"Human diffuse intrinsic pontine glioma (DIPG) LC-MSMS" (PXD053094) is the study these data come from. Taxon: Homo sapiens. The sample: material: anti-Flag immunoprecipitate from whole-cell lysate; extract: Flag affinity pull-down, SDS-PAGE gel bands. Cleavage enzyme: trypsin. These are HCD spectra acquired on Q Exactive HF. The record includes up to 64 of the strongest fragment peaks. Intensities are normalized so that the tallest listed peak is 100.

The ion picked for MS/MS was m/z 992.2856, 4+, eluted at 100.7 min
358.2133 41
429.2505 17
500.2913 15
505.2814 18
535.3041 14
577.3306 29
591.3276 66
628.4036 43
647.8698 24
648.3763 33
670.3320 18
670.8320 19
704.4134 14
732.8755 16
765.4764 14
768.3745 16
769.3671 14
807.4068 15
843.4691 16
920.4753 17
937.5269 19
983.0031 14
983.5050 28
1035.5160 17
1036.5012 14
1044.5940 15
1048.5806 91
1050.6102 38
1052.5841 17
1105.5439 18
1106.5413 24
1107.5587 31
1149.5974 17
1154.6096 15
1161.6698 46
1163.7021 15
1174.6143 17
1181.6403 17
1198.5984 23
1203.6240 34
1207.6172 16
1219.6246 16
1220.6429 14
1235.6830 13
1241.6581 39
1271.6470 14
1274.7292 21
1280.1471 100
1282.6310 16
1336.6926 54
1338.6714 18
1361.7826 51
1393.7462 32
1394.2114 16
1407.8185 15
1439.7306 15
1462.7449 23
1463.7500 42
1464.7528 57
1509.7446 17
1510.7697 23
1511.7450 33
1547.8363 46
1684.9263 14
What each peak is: {"358.2133": "b(3)+", "429.2505": "int(PIFA)", "500.2913": "int(WSLL)", "505.2814": "b(4)+", "591.3276": "b(11)++", "628.4036": "y(6)+", "647.8698": "b(12)++", "648.3763": "b(12)++ isotope", "704.4134": "b(13)++", "1044.5940": "b(10)+", "1048.5806": "y(10)+", "1154.6096": "y(32)+++", "1161.6698": "y(11)+", "1181.6403": "b(11)+", "1203.6240": "y(33)+++", "1271.6470": "y(23)-NH3++", "1280.1471": "y(23)++", "1336.6926": "y(24)++", "1361.7826": "y(13)+", "1394.2114": "b(25)-H2O++", "1407.8185": "b(13)+", "1684.9263": "y(15)+"}
Peptide call: FPIFAALLGNHILPDEDLASFHWSLLGPEHPLASLK
Conf.: 90%
PTMs: none
Elemental formula: C189H281N45O49
Calculated monoisotopic mass: 3965.0880 Da
Mass error: +6.4 ppm
Share of listed intensity explained: 45%
Backbone bonds with an ion: 11 of 35
Observed mass: 3965.113 Da